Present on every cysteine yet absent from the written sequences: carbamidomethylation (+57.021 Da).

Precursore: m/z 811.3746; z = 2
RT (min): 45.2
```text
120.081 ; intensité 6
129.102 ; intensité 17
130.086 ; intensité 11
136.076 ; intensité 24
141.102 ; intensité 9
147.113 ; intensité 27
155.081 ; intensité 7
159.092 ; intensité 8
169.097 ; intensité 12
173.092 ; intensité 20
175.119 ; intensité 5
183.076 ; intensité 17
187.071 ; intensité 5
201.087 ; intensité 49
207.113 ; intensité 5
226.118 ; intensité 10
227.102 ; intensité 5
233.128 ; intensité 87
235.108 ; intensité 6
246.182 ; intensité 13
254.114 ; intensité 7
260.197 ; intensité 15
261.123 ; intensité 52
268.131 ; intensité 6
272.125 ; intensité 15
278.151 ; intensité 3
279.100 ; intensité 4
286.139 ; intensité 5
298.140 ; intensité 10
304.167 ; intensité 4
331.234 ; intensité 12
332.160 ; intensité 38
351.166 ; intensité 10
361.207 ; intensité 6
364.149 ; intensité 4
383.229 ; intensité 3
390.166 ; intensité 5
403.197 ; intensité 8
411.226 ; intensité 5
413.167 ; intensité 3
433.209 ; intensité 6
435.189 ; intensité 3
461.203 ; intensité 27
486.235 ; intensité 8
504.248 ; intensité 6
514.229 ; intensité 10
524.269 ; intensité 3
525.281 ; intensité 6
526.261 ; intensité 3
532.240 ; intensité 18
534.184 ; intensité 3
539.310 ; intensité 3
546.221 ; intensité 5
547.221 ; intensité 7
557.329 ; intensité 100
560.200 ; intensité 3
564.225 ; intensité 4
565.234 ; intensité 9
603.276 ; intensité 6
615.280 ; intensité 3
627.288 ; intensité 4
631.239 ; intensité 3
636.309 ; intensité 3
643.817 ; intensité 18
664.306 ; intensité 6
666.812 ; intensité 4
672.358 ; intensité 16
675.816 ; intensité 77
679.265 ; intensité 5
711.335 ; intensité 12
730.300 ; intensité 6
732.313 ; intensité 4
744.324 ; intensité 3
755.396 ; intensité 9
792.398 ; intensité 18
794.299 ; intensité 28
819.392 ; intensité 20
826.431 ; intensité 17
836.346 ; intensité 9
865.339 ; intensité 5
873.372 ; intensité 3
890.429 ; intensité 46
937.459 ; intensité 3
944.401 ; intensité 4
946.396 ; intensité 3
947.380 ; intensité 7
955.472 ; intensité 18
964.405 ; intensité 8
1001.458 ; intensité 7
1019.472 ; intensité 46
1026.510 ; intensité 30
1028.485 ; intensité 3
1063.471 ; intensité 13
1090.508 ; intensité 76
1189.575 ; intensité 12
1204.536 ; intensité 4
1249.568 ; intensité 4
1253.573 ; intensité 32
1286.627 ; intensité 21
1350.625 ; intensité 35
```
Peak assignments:
m/z 147.113: y1 +K
m/z 260.197: y2 +L
m/z 331.234: y3 +A
m/z 557.329: y5 +PE
m/z 672.358: y6 +D
m/z 819.392: y7 +M(+15.99)
m/z 890.429: y8 +A
m/z 1019.472: y9 +E
m/z 1090.508: y10 +A
m/z 1253.573: y11 +Y
m/z 627.288: y11 2+
m/z 1350.625: y12 +P
m/z 675.816: y12 2+
m/z 711.335: y13 2+ +A
m/z 201.087: b2 +EA
m/z 272.125: b3 +A
m/z 532.240: b5 +PY
m/z 603.276: b6 +A
m/z 732.313: b7 +E
m/z 129.102: y1-H2O
m/z 130.086: y1-NH3
m/z 755.396: y7-CH4SO
m/z 826.431: y8-CH4SO
m/z 955.472: y9-CH4SO
m/z 1001.458: y9-H2O
m/z 1026.510: y10-CH4SO
m/z 1189.575: y11-CH4SO
m/z 1286.627: y12-CH4SO
m/z 643.817: y12-CH4SO 2+
m/z 666.812: y12-H2O 2+
m/z 183.076: b2-H2O
m/z 254.114: b3-H2O
m/z 351.166: b4-H2O
m/z 514.229: b5-H2O
m/z 173.092: a2
m/z 504.248: a5
m/z 141.102: int(AP-CO)
m/z 169.097: int(AP)
m/z 207.113: int(YA-CO)
m/z 227.102: int(PE)
m/z 233.128: int(PY-CO)
m/z 235.108: int(YA)
m/z 261.123: int(PY)
m/z 298.140: int(PEA)
m/z 332.160: int(APY)
m/z 364.149: int(YAE)
m/z 403.197: int(AAPY)
m/z 411.226: int(PEAL)
m/z 413.167: int(DPEA)
m/z 435.189: int(YAEA)
m/z 461.203: int(PYAE)
m/z 136.076: Imm-Y
Likeliest peptide: EAAPYAEAM(+15.99)DPEALK
ID confidence: secure, 99%
Alternative assignments: none in contention
Molecular formula: C70H108N16O26S
Intensity explained: 80%
Order taken from the database: E1-A2, P11-E12

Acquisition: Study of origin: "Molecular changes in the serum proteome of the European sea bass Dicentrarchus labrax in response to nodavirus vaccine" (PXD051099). Organism: Dicentrarchus labrax. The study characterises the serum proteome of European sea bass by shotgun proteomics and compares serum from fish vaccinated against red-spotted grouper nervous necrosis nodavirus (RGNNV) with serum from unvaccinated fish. Recorded for this sample: material: blood serum. Protein cleavage by trypsin. Data were collected on Orbitrap Exploris 480.